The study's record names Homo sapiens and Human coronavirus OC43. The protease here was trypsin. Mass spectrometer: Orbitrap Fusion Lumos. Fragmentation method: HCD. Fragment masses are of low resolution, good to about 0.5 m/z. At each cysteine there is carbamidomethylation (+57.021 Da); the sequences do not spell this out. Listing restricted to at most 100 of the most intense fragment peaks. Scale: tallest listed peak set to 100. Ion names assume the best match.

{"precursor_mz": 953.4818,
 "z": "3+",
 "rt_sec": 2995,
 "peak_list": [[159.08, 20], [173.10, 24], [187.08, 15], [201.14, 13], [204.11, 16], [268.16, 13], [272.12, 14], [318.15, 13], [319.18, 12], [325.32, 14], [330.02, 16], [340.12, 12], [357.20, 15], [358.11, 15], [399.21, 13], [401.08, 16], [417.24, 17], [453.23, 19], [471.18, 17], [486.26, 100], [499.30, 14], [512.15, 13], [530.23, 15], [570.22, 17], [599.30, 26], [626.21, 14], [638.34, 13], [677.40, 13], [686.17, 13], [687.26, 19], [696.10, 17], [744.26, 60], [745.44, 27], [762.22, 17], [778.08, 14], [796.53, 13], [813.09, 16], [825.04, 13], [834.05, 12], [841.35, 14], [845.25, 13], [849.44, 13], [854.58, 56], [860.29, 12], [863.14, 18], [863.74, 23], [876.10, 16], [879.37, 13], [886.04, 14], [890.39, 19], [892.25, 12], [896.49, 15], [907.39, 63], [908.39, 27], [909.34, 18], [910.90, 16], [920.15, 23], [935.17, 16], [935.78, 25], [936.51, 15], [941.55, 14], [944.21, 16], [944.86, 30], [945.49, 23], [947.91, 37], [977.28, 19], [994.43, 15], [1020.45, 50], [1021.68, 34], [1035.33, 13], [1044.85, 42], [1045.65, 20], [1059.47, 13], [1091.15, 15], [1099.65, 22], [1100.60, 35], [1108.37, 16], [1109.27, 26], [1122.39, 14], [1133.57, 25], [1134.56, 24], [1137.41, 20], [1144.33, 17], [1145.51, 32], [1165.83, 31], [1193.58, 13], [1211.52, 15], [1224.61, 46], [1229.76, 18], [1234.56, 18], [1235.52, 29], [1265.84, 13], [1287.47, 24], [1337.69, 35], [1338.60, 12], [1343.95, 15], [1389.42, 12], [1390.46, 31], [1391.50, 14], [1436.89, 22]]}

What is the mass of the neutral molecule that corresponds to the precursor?
2857.424 Da, obtained as 3 × (m/z − 1.00728).

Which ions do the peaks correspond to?
499.30: y4
687.26: y6
907.39: y8
1020.45: y9
1133.57: y10
1234.56: y11
876.10: y15^2
994.43: y17^2
1044.85: y18^2
1229.76: y21^2
1343.95: y23^2
173.10: b2
401.08: b4
530.23: b5
486.26: b9^2
813.09: b14^2
920.15: b16^2
272.12: y2-NH3
512.15: b5-H2O
854.58: b15-H2O^2
910.90: b16-H2O^2
744.26: y7 or b13^2
1108.37: y19^2 or b10
908.39: y8 isotope

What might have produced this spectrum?
ATLDEIQTVHSEYHTLLYGTSPLNR
Posterior probability: 99%
Other possibilities: -

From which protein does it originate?
Histone deacetylase 5 (HDAC5, Q9UQL6, Homo sapiens), residues 735 to 759.

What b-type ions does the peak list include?
b2, b4, b5, b9, b14 and b16.

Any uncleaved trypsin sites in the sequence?
Missed cleavages: none.